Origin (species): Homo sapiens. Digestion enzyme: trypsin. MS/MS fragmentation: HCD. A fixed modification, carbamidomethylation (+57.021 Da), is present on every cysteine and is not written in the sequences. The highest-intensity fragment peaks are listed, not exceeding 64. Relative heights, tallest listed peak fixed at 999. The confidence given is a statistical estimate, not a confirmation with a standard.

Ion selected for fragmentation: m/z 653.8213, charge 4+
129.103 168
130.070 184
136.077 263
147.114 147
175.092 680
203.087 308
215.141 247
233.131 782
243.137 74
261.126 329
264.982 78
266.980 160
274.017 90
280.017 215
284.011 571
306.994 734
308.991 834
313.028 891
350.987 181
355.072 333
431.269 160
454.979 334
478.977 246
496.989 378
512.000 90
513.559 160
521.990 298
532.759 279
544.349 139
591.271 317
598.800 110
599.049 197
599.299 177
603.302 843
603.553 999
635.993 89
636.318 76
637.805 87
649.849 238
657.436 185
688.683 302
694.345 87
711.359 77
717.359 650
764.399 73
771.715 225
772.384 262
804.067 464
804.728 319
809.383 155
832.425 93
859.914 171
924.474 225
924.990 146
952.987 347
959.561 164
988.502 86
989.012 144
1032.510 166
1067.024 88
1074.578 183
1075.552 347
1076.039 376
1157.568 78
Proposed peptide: MAPYSSAGPSHLDSHDSSQLLNGLK (prob. 99%)
Molecular formula: C111H174N32O39S | Calculated monoisotopic mass: 2611.2337 Da | Error: +8.6 ppm | Protein: Diacylglycerol lipase-beta (DAGLB, Q8NCG7) | Measured neutral mass: 2611.256 Da | Residues the ladder does not order: M1-A2, P9-S10, H11-D13, S14-H15, S17-Q19, N22-L24
Annotation:
y1 147.114
y4 431.269
y5 544.349
y6 657.436
y9 959.561
y10 1074.578
y12++ 649.849
y15++ 832.425
y17++ 924.474
y18++ 952.987
y19++ 988.502
y21+++ 717.359
y22+++ 771.715
y23+++ 804.067
y23++++ 603.302
b2 203.087
b15+++ 513.559
y1-H2O 129.103
y21-NH3++ 1067.024
a2 175.092
immonium Y 136.077
y23++++ isotope 603.553
y19++ isotope 989.012